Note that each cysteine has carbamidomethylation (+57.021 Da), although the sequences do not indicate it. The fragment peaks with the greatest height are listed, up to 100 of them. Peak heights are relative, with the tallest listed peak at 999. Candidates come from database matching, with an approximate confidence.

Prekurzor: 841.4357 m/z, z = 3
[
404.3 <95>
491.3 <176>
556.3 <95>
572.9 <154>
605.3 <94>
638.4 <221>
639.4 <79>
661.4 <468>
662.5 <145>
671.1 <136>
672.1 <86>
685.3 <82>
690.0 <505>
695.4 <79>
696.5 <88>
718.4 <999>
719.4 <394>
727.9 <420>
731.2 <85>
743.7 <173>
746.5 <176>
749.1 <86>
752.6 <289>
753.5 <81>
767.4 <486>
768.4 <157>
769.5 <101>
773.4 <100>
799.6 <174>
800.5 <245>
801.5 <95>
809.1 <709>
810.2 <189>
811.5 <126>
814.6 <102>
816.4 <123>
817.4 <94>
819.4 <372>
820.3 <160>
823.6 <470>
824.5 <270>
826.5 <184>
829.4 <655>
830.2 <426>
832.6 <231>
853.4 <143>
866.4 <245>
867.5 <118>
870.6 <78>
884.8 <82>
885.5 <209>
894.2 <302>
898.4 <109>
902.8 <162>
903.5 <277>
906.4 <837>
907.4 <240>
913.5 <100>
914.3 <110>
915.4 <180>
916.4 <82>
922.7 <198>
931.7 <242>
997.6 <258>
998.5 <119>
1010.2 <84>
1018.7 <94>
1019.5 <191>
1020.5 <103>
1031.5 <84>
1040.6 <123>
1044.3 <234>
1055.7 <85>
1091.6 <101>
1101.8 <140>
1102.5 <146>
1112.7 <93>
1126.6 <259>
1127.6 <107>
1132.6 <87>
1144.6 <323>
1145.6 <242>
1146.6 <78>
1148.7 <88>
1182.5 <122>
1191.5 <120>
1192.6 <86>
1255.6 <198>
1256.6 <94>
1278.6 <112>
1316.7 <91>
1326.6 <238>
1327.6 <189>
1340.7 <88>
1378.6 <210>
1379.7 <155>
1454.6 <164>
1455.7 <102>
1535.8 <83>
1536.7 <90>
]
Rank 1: DGKPFTLGSQLPVYISTGPNESSK, very likely, 90%
Modified residues: none | Molecular formula: C112H176N28O38 | Calculated monoisotopic mass: 2521.2700 Da | Mass error: +6.0 ppm | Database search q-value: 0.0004 | Taxon: Magallana gigas | Residues the ladder does not order: D1-G8, P12-V13, P19-E21, S22-K24
Explained peaks: b_11++ 572.9 | y_6 661.4 | y_6 M+1 662.5 | b_13++ 671.1 | y_13++ 690.0 | y_7 718.4 | y_7 M+1 719.4 | y_14++ 746.5 | b_14++ 752.6 | b_15++ 809.1 | b_8 816.4 | y_8 819.4 | y_8 M+1 820.3 | b_17-H2O++ 894.2 | b_9 903.5 | y_9 906.4 | y_9 M+1 907.4 | b_18++ 931.7 | y_10 1019.5 | y_10 M+1 1020.5 | b_10 1031.5 | b_21++ 1101.8 | b_11-H2O 1126.6 | b_11 1144.6 | b_11 M+1 1145.6 | y_11 1182.5 | b_13 1340.7 | y_13 1378.6 | y_13 M+1 1379.7

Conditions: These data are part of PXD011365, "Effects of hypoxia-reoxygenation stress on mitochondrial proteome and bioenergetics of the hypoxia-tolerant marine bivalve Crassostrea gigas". Taxon: Magallana gigas. Sample details: material: gill mitochondria; extract: phosphoprotein-enriched mitochondrial proteins. The protease used was trypsin. Low-resolution MS/MS; allow 0.5 m/z on fragment masses.